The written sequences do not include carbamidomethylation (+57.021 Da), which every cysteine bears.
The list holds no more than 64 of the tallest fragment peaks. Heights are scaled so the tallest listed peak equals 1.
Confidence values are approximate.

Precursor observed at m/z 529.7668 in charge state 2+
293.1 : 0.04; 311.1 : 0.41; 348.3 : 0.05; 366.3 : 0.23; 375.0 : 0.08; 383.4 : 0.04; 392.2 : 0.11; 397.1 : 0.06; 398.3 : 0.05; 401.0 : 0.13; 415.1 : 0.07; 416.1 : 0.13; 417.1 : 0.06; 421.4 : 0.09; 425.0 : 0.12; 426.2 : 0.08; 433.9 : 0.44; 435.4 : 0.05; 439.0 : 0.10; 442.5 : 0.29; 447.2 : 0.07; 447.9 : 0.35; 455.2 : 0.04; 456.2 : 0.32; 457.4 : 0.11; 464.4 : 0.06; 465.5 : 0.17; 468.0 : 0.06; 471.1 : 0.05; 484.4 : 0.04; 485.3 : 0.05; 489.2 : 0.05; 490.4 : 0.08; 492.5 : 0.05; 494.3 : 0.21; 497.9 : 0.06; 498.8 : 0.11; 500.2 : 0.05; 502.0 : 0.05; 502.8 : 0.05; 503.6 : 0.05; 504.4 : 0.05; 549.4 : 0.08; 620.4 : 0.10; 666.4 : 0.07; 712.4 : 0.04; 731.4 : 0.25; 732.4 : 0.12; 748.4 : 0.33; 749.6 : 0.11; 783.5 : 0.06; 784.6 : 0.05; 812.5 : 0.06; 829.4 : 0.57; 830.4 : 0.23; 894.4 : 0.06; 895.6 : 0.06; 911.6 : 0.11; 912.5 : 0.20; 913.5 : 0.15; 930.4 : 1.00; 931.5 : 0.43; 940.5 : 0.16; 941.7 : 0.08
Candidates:
* KTYRAQYE: 99%
Modified residues: none
Theoretical neutral mass: 1057.5193 Da
Intensity explained: 47%
Bonds covered: 7 of 7
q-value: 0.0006
Protein match: Syntaxin-like protein psy1 (psy1, Q9USH7)
Location: 125-132
Organism: Schizosaccharomyces pombe
Order taken from the database: none
Annotated peaks:
293.1 : 0.04 "y2-H2O"; 311.1 : 0.41 "y2"; 348.3 : 0.05 "unassigned"; 366.3 : 0.23 "unassigned"; 375.0 : 0.08 "b6++"; 383.4 : 0.04 "unassigned"; 392.2 : 0.11 "unassigned"; 397.1 : 0.06 "unassigned"; 398.3 : 0.05 "unassigned"; 401.0 : 0.13 "unassigned"; 415.1 : 0.07 "unassigned"; 416.1 : 0.13 "unassigned"; 417.1 : 0.06 "unassigned"; 421.4 : 0.09 "unassigned"; 425.0 : 0.12 "unassigned"; 426.2 : 0.08 "unassigned"; 433.9 : 0.44 "unassigned"; 435.4 : 0.05 "unassigned"; 439.0 : 0.10 "unassigned"; 442.5 : 0.29 "unassigned"; 447.2 : 0.07 "unassigned"; 447.9 : 0.35 "unassigned"; 455.2 : 0.04 "unassigned"; 456.2 : 0.32 "b7++"; 457.4 : 0.11 "unassigned"; 464.4 : 0.06 "unassigned"; 465.5 : 0.17 "unassigned"; 468.0 : 0.06 "unassigned"; 471.1 : 0.05 "unassigned"; 484.4 : 0.04 "unassigned"; 485.3 : 0.05 "unassigned"; 489.2 : 0.05 "unassigned"; 490.4 : 0.08 "unassigned"; 492.5 : 0.05 "unassigned"; 494.3 : 0.21 "unassigned"; 497.9 : 0.06 "unassigned"; 498.8 : 0.11 "unassigned"; 500.2 : 0.05 "unassigned"; 502.0 : 0.05 "unassigned"; 502.8 : 0.05 "unassigned"; 503.6 : 0.05 "unassigned"; 504.4 : 0.05 "unassigned"; 549.4 : 0.08 "b4"; 620.4 : 0.10 "b5"; 666.4 : 0.07 "y5"; 712.4 : 0.04 "unassigned"; 731.4 : 0.25 "b6-NH3"; 732.4 : 0.12 "b6-NH3 13C"; 748.4 : 0.33 "b6"; 749.6 : 0.11 "b6 13C"; 783.5 : 0.06 "unassigned"; 784.6 : 0.05 "unassigned"; 812.5 : 0.06 "unassigned"; 829.4 : 0.57 "y6"; 830.4 : 0.23 "y6 13C"; 894.4 : 0.06 "b7-NH3"; 895.6 : 0.06 "unassigned"; 911.6 : 0.11 "b7"; 912.5 : 0.20 "unassigned"; 913.5 : 0.15 "unassigned"; 930.4 : 1.00 "y7"; 931.5 : 0.43 "y7 13C"; 940.5 : 0.16 "unassigned"; 941.7 : 0.08 "unassigned"

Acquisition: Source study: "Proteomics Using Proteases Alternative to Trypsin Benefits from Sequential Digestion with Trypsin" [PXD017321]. The analysed material came from Schizosaccharomyces pombe OY26. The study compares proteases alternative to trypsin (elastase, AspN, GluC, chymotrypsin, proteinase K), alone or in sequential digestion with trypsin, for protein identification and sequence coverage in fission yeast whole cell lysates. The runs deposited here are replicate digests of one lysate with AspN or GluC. Proteolysis was carried out with Glu-C. The spectra come from LTQ Orbitrap Elite, and fragmentation was by CID. The fragment scans are low resolution (about ±0.5 m/z).